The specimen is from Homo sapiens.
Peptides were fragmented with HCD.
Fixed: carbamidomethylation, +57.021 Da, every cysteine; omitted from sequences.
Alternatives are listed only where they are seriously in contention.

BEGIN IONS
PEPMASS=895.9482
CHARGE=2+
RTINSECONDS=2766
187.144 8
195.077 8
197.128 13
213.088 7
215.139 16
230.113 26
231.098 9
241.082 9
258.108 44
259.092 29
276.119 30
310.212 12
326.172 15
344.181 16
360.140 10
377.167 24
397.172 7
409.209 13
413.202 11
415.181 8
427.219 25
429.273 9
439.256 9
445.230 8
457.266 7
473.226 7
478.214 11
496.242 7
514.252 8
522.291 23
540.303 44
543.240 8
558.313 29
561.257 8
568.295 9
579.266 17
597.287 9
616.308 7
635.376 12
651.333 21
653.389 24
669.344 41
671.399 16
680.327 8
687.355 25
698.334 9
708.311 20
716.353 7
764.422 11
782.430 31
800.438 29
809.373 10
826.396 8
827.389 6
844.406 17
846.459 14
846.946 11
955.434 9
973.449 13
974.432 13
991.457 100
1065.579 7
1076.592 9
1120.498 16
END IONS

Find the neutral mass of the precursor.
Result 1789.882 Da; calc: (m/z − 1.00728) × 2.

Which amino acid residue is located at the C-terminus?
E = glutamate.

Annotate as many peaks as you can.
y9: 991.46
y2-H2O: 258.11
b5-H2O: 540.30
b7-H2O: 782.43
y2: 276.12
b5: 558.31
b7: 800.44
y2-NH3: 259.09
int(TQ): 230.11
int(IEPS): 427.22
b6-H2O: 653.39
y3: 377.17
y6: 708.31
y5: 579.27
y10: 1120.50
b2: 215.14
int(LTE): 344.18
b6: 671.40
int(LTE-H2O): 326.17
y9-NH3: 974.43
y9-H2O: 973.45
b2-H2O: 197.13
b3-H2O: 310.21
y4: 478.21
int(EPSV): 413.20
y3-NH3: 360.14
b4: 429.27
int(TE): 231.10
y5-H2O: 561.26
int(PSVET): 514.25
a2: 187.14
int(TLTE): 445.23
int(TE-H2O): 213.09
b10-H2O: 1065.58
int(LTEI): 457.27
int(TEIE): 473.23

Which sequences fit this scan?
ITLTEIEPSVETTTQE
Probability correct: 99%
Close rivals: nothing close

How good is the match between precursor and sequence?
The expected m/z is 895.9489, making the error -0.8 ppm.

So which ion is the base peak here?
At m/z 991.457 the ion is y9, which denotes the last 9 residues (PSVETTTQE), charge 1+.